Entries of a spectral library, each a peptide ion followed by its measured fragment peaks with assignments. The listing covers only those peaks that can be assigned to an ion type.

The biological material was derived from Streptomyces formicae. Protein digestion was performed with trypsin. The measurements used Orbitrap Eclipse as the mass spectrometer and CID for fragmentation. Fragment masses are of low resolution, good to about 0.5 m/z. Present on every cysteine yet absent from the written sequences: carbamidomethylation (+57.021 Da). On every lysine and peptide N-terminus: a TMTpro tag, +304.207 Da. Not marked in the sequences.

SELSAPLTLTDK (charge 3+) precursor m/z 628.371
[451.33] 71 y1
[452.26] 18 y1 iso1
[543.37] 15 b8-H2O(2+)
[546.82] 20 y7(2+)
[552.34] 26 b8(2+)
[566.31] 60 y2
[599.83] 100 b9-H2O(2+)
[608.81] 22 b9(2+)
[650.37] 12 y3-NH3 or b10-H2O(2+)
[659.85] 62 b10(2+)
[667.39] 74 y3
[668.32] 37 y3 iso1
[717.36] 18 b11(2+)
[721.42] 5 b4
[762.45] 10 y4-H2O
[763.43] 12 y4-NH3
[774.42] 4 b5-H2O
[780.61] 5 y4
[792.45] 51 b5
[793.51] 30 b5 iso1
[863.47] 7 y5-H2O
[881.52] 4 y5
[882.39] 3 y5 iso1
[1002.51] 8 b7
[1103.58] 5 b8
How sure: 99%

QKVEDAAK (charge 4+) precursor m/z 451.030
[354.70] 10 y4(2+)
[434.26] 70 y1-NH3
[482.81] 57 b3(2+)
[522.33] 57 y2
[523.34] 12 y2 iso1
[547.31] 27 b4(2+)
[604.90] 58 b5(2+)
[640.31] 100 b6(2+)
How sure: 95%

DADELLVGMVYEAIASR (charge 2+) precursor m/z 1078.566
[420.22] 16 b1
[446.30] 2 y4
[491.22] 3 b2
[517.35] 13 y5
[606.33] 40 b3
[607.16] 4 b3 iso1
[646.37] 5 y6
[707.40] 4 a4
[735.39] 27 b4
[736.36] 3 b4 iso1
[809.42] 19 y7
[810.48] 3 y7 iso1
[820.38] 7 a5
[848.45] 44 b5
[849.47] 6 b5 iso1
[908.48] 14 y8
[909.49] 3 y8 iso1
[933.49] 5 a6
[943.49] 2 b6-H2O
[961.53] 72 b6
[962.47] 11 b6 iso1
[1032.51] 5 a7
[1039.49] 13 y9
[1040.38] 3 y9 iso1
[1042.62] 3 b7-H2O
[1060.57] 62 b7
[1061.50] 12 b7 iso1
[1096.51] 100 y10
[1097.52] 25 y10 iso1
[1117.55] 15 b8
[1195.60] 57 y11
[1196.53] 19 y11 iso1
[1220.59] 2 a9
[1248.62] 14 b9
[1249.62] 4 b9 iso1
[1308.71] 37 y12
[1309.69] 12 y12 iso1
[1347.72] 16 b10
[1348.68] 8 b10 iso1
[1421.75] 29 y13
[1422.76] 12 y13 iso1
[1510.65] 6 b11
[1532.78] 5 y14-H2O
[1550.81] 71 y14
[1551.78] 24 y14 iso1
[1639.73] 13 b12
[1640.79] 4 b12 iso1
[1665.79] 14 y15
[1666.65] 4 y15 iso1
[1710.80] 6 b13
[1736.86] 38 y16
[1737.80] 17 y16 iso1
[1823.85] 6 b14
[1824.87] 2 b14 iso1
[1981.87] 3 b16
[1982.88] 4 b16 iso1
How sure: 99%